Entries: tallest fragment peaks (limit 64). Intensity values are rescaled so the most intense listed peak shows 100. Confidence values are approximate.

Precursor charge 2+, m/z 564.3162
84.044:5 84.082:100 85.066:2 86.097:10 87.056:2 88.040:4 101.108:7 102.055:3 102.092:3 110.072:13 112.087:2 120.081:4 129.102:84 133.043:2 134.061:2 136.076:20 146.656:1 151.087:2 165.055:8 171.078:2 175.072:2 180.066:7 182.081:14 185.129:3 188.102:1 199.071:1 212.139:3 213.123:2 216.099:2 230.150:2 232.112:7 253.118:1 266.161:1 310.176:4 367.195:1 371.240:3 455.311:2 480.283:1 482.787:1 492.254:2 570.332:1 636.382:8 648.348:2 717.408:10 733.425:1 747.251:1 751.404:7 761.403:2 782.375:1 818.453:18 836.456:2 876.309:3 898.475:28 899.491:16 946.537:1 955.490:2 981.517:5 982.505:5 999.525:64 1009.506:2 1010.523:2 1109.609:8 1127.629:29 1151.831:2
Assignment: KTFDRIGKY
Estimated probability: 99%
Modifications: none
Molecular formula: C52H82N14O14
Mass error: +3.9 ppm
Explained intensity: 57%
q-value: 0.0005
Organism: Homo sapiens
Order not shown by the fragments: none
What each peak is: 182.081 = y1; 310.176 = y2; 367.195 = y3; 480.283 = y4; 636.382 = y5; 751.404 = y6; 898.475 = y7; 999.525 = y8; 230.150 = b2; 648.348 = b5; 818.453 = b7; 946.537 = b8; 981.517 = y8-H2O; 982.505 = y8-NH3; 212.139 = b2-H2O; 213.123 = b2-NH3; 101.108 = a1; 455.311 = internal RIGK; 84.082 = imm. K-NH3; 86.097 = imm. L/I; 88.040 = imm. D; 112.087 = imm. R-NH3; 120.081 = imm. F; 136.076 = imm. Y

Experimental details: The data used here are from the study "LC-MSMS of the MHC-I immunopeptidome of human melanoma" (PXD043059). Sample origin: Homo sapiens. Sample details: extract: MHC class I immunoprecipitated peptides. The spectra come from peptides that were not subjected to protease digestion. Acquisition was done on orbitrap.